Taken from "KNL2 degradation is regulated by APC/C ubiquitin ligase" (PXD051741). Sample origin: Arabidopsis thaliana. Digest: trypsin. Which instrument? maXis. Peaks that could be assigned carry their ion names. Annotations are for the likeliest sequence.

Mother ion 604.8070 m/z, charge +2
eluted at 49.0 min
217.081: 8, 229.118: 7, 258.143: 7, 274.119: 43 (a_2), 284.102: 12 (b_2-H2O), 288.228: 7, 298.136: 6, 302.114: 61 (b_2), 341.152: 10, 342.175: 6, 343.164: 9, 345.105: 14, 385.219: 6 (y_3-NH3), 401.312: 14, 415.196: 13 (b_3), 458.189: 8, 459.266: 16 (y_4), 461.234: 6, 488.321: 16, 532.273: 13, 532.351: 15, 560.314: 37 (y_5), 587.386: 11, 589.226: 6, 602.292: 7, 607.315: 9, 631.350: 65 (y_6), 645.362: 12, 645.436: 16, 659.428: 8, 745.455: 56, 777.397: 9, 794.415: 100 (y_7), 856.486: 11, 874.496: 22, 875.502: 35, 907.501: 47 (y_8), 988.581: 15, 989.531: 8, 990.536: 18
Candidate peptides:
1) DWLYATGNIR (0.99)
Monoisotopic mass: 1207.5986 Da
Matched intensity: 51%
Bonds covered: 5 of 9
Precursor neutral mass: 1207.599 Da
Residues the ladder does not order: D1-W2, G7-R10